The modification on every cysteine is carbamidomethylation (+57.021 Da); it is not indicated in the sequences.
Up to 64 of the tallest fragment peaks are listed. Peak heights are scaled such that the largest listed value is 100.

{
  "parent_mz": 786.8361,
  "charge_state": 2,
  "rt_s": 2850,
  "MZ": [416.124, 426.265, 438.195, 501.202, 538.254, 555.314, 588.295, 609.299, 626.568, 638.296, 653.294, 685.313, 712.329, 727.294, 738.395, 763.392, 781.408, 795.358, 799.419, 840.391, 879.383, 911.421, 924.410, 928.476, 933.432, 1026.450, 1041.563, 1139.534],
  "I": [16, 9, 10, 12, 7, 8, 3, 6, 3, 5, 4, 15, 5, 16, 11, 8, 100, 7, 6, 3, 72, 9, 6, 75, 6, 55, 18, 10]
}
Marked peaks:
653.29	y(5)
879.38	y(7)
1026.45	y(8)
1139.53	y(9)
426.27	y(4)-H3PO4
555.31	y(5)-H3PO4
781.41	y(7)-H3PO4
928.48	y(8)-H3PO4
1041.56	y(9)-H3PO4
416.12	b(4)-H2O
Likeliest peptide: EGSCIFPEELS[+79.9663]PK, probability 90%
Chemical formula: C65H102N15O26PS | Precursor error: -0.1 ppm | Matched intensity: 72% | Backbone bonds with an ion: 4 of 12 | From protein: Partner and localizer of BRCA2 (PALB2, Q86YC2) | Residues: 650-662 | Organism: Homo sapiens | Precursor neutral mass: 1571.658 Da | Order taken from the database: E1-C4, P7-E8, E9-K13

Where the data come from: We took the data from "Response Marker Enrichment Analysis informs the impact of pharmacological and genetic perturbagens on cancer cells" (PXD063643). The biological material was derived from Homo sapiens. Sample details: strain: P31/FUJ; material: acute myeloid leukaemia cell line cells; health: acute myeloid leukaemia; treatment: cytarabine; dose: 2 µM; time: 24 h; extract: phosphopeptide enrichment (TiO2). Cleavage enzyme: trypsin. These spectra were measured on Q Exactive.